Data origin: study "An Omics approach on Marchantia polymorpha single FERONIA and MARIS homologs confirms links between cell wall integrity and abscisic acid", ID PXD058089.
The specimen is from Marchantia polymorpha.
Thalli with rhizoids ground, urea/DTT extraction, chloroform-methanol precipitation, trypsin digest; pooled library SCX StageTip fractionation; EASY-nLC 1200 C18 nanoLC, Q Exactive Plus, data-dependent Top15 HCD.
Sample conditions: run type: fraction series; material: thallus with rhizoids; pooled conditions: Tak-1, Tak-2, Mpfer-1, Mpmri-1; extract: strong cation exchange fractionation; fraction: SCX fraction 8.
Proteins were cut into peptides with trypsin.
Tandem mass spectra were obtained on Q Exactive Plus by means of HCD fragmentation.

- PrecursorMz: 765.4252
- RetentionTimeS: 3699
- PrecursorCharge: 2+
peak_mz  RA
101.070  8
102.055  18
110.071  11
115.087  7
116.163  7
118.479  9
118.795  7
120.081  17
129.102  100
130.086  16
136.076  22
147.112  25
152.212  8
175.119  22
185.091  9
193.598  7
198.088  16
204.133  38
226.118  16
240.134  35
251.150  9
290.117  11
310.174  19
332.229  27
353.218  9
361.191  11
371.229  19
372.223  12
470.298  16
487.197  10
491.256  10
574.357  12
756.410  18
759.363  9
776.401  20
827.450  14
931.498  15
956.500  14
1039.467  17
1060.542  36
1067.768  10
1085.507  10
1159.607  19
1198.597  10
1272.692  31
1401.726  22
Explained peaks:
* 102.055 = imm(E)
* 129.102 = y1-H2O+
* 130.086 = y1-NH3+
* 147.112 = y1+
* 204.133 = y2+
* 240.134 = b2-H2O+
* 332.229 = y3+
* 353.218 = b3-H2O+
* 371.229 = b3+
* 470.298 = b4+
* 574.357 = y5+
* 756.410 = prec-H2O++
* 827.450 = b7+
* 931.498 = y8+
* 956.500 = b8+
* 1060.542 = y9+
* 1159.607 = y10+
* 1198.597 = b10+
* 1272.692 = y11+
* 1401.726 = y12+
Proposed sequence: KELVEDIEELKGK
Confidence in the match: 0.99
Next best: n/a
Modified residues: none
Theoretical neutral mass: 1528.8348 Da
Error: +0.7 ppm
Matched intensity: 61%
Bonds covered: 10 of 12
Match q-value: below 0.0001
Precursor neutral mass: 1528.836 Da